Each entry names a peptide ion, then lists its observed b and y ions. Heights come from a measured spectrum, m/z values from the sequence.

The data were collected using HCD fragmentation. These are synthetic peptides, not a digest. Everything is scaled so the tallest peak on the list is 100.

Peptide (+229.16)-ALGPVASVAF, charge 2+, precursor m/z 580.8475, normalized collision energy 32
166.09 46 y1+
237.12 25 y2+
301.21 5 b1+
414.29 12 b2+
471.31 53 b3+
667.43 74 b5+
738.47 46 b6+
825.50 100 b7+
924.57 23 b8+

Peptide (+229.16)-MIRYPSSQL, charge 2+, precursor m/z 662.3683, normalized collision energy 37
132.10 19 y1+
260.16 17 y2+
347.19 17 y3+
361.21 84 b1+
397.23 10 b4++
474.29 50 b2+
489.28 24 b6++
531.28 47 y5+
532.79 38 b7++
596.82 100 b8++
630.40 33 b3+
694.34 28 y6+
850.44 22 y7+
963.53 43 y8+
1064.58 10 b7+

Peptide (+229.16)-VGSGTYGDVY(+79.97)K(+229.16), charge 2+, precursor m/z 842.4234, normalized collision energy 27
329.24 71 b1+
376.28 28 y1+
386.26 21 b2+
473.29 23 b3+
530.31 12 b4+
619.31 23 y2+
631.36 23 b5+
678.31 4 y10++
718.37 100 y3+
794.42 30 b6+
851.45 10 b7+
890.42 31 y5+
966.47 84 b8+
1053.49 18 y6+
1065.54 12 b9+
1154.53 9 y7+
1211.55 11 y8+
1298.59 7 y9+
1308.57 8 b10+
1355.61 42 y10+

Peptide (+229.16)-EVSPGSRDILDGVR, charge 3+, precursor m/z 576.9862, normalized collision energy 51
175.12 69 y1+
274.19 3 y2+
331.21 100 y3+
359.21 57 b1+
446.24 6 y4+
458.28 32 b2+
471.76 3 b7++
472.27 2 y8++
529.28 21 b8++
545.31 39 b3+
559.32 7 y5+
585.82 2 b9++
642.37 2 b4+
672.40 10 y6+
699.39 8 b5+
699.87 3 b11++
786.42 3 b6+
787.43 6 y7+

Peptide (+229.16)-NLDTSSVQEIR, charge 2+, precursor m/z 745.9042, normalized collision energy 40
175.12 88 y1+
288.20 100 y2+
344.21 66 b1+
417.25 5 y3+
457.30 14 b2+
545.30 5 y4+
572.32 42 b3+
644.37 4 y5+
673.37 9 b4+
731.40 5 y6+
760.40 11 b5+
818.44 7 y7+
847.44 20 b6+
919.48 32 y8+
946.50 8 b7+
1034.51 7 y9+
1074.56 6 b8+
1147.60 5 y10+
1203.61 3 b9+